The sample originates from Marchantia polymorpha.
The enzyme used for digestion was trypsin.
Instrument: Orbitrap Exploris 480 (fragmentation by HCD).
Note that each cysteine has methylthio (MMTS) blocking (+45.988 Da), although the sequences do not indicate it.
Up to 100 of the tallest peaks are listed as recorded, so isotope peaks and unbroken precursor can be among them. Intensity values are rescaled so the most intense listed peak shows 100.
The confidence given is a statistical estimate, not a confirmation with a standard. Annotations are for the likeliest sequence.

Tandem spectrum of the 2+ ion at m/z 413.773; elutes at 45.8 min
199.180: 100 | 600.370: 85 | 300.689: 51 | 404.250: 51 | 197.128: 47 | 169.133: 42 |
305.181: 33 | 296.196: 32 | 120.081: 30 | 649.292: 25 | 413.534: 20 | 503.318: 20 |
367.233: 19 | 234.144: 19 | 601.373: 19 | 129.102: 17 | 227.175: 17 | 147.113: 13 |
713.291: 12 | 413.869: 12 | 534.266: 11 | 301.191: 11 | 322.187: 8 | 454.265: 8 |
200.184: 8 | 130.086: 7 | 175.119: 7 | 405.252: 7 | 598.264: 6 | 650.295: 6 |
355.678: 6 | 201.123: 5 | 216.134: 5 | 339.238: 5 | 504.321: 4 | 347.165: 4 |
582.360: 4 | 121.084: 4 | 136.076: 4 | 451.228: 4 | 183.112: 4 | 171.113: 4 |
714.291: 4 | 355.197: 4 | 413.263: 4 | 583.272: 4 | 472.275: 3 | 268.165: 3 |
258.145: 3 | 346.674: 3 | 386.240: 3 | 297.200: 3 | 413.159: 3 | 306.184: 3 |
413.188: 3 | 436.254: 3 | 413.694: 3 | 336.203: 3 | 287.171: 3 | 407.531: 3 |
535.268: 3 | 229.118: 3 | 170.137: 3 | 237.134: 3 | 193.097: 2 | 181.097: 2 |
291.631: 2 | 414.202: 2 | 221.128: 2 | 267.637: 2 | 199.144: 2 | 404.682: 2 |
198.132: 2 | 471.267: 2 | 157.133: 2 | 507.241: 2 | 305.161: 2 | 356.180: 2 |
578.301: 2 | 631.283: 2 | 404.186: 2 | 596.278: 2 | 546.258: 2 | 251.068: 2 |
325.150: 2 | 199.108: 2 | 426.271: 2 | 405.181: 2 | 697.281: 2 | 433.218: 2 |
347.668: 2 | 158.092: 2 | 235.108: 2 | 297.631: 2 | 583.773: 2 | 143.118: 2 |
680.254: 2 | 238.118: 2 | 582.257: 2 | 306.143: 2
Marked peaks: 147.11 y1 +K | 234.14 y2 +S | 305.18 y3 +A | 404.25 y4 +V | 503.32 y5 +V | 600.37 y6 +P | 300.69 y6++ | 227.18 b2 +II | 129.10 y1-H2O | 130.09 y1-NH3 | 216.13 y2-H2O | 287.17 y3-H2O | 386.24 y4-H2O | 582.36 y6-H2O | 199.18 a2 | 143.12 VA-CO internal | 169.13 PV-CO internal | 171.11 VA internal | 197.13 PV internal | 199.14 VV internal | 258.15 VAS internal | 296.20 PVV internal | 367.23 PVVA internal | 454.27 PVVAS internal | 170.14 PV-CO internal isotope | 198.13 PV internal isotope | 200.18 a2 isotope | 297.20 PVV internal isotope | 301.19 y6++ isotope | 306.18 y3 isotope | 405.25 y4 isotope | 504.32 y5 isotope | 601.37 y6 isotope
Likeliest peptide: IIPVVASK [0.99]
Mods: none | Molecular formula: C39H71N9O10 | Theoretical neutral mass: 825.5324 Da | Share of listed intensity explained: 69% | Cleavages seen: 6 of 7 | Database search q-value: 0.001 | Neutral mass: 825.531 Da | Order not shown by the fragments: none